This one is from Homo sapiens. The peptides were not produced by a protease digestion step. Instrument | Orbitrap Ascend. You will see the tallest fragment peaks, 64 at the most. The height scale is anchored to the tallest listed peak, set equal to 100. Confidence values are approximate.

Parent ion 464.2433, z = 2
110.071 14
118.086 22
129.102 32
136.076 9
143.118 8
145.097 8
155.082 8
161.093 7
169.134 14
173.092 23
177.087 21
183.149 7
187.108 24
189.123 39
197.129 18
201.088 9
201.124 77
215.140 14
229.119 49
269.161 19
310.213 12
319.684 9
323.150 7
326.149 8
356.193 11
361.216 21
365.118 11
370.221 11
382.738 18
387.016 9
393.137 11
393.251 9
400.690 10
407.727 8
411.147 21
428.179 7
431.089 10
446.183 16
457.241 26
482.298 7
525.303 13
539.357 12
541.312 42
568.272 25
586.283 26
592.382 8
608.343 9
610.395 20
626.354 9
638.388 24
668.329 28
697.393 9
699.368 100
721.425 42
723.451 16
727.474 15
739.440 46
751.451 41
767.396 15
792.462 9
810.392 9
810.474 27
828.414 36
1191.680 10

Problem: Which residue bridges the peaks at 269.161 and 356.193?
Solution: It works out to 87.032, which fits serine (S) (residue mass 87.032).

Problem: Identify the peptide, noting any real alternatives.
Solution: VELETSHI
Certainty: 0.99

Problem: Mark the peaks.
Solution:
- imm(H), 110.071
- a2, 201.124
- b2, 229.119
- y2, 269.161
- int TSH, 326.149
- y3, 356.193
- y4, 457.241
- y5-H2O, 568.272
- y5, 586.283
- y6, 699.368
- y7, 828.414

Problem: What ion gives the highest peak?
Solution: The ion observed at m/z 699.368 is y6. It represents the last 6 residues (LETSHI), charge 1+.

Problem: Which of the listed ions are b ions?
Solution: b2.